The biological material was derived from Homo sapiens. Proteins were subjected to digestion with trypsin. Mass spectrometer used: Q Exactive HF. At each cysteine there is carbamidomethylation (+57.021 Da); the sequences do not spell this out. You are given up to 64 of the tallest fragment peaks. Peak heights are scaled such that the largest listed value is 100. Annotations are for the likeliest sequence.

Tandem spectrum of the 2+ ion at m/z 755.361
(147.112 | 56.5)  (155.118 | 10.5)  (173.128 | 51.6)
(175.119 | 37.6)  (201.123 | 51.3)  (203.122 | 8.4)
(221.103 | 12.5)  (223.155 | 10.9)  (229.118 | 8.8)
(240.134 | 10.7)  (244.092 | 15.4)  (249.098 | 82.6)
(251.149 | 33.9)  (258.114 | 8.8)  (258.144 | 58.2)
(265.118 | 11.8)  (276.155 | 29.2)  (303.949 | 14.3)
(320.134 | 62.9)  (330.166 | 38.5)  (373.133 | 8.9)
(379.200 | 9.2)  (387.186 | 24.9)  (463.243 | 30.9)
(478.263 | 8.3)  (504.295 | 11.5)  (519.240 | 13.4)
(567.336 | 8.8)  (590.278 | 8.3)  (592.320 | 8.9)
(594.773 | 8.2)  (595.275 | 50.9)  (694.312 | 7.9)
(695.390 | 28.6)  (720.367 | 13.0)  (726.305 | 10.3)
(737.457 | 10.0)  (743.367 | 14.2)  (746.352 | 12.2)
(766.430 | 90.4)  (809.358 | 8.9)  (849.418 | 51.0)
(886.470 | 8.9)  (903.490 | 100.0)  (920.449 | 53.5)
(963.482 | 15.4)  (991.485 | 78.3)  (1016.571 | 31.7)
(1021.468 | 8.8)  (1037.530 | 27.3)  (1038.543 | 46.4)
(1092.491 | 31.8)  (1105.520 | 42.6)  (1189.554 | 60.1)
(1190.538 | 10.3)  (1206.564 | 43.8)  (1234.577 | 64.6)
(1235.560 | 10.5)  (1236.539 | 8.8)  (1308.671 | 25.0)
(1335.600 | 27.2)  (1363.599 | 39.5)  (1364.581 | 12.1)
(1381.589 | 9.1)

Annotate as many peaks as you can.
y1: 147.11
y2-H2O: 258.14
y2: 276.16
internal NEE: 373.13
y3-H2O: 387.19
b4: 504.30
y4: 519.24
y5: 590.28
b6: 720.37
precursor-H2O++: 746.35
b7: 849.42
b8: 920.45
b9: 991.49
b10: 1105.52
b11: 1234.58
y12-H2O: 1335.60
b12: 1363.60

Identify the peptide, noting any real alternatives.
RSLFSEEAANEEK, 99%

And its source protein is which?
Steroid receptor RNA activator 1 (SRA1, Q9HD15), residues 194 to 206.

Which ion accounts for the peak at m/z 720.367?
m/z 720.367: b6, the first 6 residues (RSLFSE), charge 1+.